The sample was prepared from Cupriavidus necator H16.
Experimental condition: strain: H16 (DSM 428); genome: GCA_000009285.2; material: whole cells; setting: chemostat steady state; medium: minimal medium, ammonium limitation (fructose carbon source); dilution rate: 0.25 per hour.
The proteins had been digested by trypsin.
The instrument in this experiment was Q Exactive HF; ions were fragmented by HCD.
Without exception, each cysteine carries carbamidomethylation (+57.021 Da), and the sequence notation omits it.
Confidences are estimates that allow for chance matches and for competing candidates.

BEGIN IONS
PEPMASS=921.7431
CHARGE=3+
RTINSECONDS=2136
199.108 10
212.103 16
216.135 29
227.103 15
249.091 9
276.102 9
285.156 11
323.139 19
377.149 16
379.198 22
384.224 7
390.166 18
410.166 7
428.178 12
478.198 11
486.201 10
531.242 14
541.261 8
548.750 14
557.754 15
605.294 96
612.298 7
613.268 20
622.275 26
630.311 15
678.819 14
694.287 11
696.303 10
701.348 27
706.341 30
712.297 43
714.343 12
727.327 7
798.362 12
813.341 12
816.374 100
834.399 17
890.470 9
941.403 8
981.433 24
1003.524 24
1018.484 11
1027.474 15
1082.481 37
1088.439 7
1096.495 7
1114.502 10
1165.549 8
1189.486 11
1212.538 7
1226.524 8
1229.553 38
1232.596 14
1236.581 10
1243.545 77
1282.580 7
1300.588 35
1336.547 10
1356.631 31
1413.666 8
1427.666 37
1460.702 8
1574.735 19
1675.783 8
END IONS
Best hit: no peptide assigned
Measured neutral mass: 2762.207 Da